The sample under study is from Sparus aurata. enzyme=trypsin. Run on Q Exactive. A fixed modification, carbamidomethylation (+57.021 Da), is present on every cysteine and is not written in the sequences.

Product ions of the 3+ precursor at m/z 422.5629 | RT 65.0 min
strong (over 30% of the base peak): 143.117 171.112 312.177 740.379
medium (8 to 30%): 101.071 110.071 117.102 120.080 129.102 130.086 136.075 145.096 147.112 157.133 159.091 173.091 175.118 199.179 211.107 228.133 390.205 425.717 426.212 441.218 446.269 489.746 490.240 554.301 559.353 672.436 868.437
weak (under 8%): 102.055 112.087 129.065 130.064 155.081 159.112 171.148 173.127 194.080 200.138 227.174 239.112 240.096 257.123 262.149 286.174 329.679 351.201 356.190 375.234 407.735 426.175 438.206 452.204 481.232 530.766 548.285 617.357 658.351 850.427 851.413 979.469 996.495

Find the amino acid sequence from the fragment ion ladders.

Precursor record: m/z 422.5629 | charge 3+ | neutral mass 1264.667 Da.

y series (read from the C-terminus; start 19.018, water plus a proton):
y1 175.118: +156.100 = R
y2 312.177: +137.059 = H
y3 441.218: +129.041 = E
y4 554.301: +113.083 = L/I
y5 740.379: +186.078 = W
y6 868.437: +128.058 = Q
y7 996.495: +128.058 = Q
Going from the last y ion to the whole peptide (MH+): 269.18 = a gap that may be L/I + R (this step gives no order)

The steps fix <gap 269.18>QQWLEHR, where a mass stands for residues that they leave open. Any L could be I.

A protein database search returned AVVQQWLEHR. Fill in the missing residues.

269.18 Da is AVV, whose residues add up to 269.174.
Calculated mass 1264.668 Da; observed 1264.667 Da.

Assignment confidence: 99%
Fragment ions: Imm-Q at 101.071; Imm-E at 102.055; Imm-H at 110.071; Imm-R-NH3 at 112.087; a2 at 143.117; Imm-W at 159.091; b2 at 171.112; y1 at 175.118; int(VQ-CO) at 200.138; int(VQ) at 228.133; int(QQ) at 257.123; y2 at 312.177; int(VQQ) at 356.190; y6-H2O++ at 425.717; y6-NH3++ at 426.212; y3 at 441.218; y7-H2O++ at 489.746; y7-NH3++ at 490.240; y8++ at 548.285; y4 at 554.301; y5 at 740.379; y6-H2O at 850.427; y6-NH3 at 851.413; y6 at 868.437; y7-NH3 at 979.469; y7 at 996.495